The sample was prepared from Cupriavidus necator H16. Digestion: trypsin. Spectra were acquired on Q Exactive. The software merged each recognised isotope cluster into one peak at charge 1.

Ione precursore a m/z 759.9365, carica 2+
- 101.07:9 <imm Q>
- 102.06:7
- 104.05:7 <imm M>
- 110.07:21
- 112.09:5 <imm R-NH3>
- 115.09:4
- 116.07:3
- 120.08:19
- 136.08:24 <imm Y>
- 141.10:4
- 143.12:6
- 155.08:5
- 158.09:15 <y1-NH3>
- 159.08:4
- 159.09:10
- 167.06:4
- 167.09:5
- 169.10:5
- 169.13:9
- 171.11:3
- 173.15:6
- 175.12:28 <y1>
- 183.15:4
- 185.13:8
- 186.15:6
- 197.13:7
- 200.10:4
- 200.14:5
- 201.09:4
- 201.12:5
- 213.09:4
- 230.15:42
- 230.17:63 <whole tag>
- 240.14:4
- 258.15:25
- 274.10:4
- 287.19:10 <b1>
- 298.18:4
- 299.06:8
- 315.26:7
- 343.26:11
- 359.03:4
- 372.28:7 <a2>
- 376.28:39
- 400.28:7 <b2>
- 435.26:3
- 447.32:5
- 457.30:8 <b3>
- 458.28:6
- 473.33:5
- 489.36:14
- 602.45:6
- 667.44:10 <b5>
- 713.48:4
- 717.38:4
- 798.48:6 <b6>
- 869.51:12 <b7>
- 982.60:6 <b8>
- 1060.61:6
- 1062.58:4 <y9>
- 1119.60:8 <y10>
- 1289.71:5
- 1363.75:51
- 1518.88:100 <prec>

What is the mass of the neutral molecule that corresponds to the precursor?
Neutral mass: 1517.858 Da; formula: (m/z − 1.00728) × 2.

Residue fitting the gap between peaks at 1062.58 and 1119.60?
A residue mass of 57.02, that of glycine (G), matches the observed gap of 57.02.

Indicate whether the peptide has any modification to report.
Yes. On the peptide: a TMT 6/10/11-plex tag on the N-terminus.

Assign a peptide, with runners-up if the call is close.
1. [+229.1629]-GLGPIMAIYQAR (99%)

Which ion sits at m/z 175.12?
At m/z 175.12: y1, corresponding to the last residue (R), charge 1+.

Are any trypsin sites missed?
None present.

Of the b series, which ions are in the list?
b1, b2, b3, b5, b6, b7 and b8.